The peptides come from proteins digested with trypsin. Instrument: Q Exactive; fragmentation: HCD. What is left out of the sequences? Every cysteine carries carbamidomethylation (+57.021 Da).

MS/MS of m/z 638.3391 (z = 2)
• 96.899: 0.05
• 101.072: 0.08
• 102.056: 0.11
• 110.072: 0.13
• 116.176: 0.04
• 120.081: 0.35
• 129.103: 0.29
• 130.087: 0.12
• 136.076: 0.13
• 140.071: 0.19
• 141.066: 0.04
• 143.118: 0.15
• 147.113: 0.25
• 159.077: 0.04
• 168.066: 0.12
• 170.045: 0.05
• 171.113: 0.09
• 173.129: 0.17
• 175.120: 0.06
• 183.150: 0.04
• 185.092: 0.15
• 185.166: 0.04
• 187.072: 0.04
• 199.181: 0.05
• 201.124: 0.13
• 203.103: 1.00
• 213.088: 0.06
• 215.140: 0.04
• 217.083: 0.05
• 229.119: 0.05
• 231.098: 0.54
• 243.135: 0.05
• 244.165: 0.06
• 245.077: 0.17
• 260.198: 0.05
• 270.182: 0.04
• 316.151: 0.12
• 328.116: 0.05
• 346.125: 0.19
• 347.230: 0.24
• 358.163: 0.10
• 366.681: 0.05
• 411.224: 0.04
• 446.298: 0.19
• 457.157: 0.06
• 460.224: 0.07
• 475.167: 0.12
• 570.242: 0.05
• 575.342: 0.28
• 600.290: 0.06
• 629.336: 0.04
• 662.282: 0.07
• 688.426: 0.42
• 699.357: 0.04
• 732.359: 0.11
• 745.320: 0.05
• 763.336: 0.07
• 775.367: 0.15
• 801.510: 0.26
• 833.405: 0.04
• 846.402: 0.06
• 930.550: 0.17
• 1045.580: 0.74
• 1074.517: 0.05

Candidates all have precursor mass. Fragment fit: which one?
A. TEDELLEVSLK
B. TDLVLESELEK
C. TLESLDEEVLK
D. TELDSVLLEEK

Best fit: A
In terms of matched b and y ions, the counts are 12 for A, 2 for B, 3 for C and 3 for D.

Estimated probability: 99%
Matched peaks:
102.056: imm E
129.103: y1-H2O
130.087: y1-NH3
147.113: y1
173.129: int(SL-CO)
201.124: int(SL)
203.103: a2
213.088: b2-H2O
215.140: int(EL-CO)
217.083: int(ED-CO)
229.119: int(EV)
231.098: b2
243.135: int(EL)
245.077: int(ED)
260.198: y2
316.151: int(EVS)
328.116: b3-H2O
346.125: b3
347.230: y3
358.163: int(DEL)
446.298: y4
457.157: b4-H2O
475.167: b4
570.242: b5-H2O
575.342: y5
629.336: prec-H2O^2
688.426: y6
801.510: y7
930.550: y8
1045.580: y9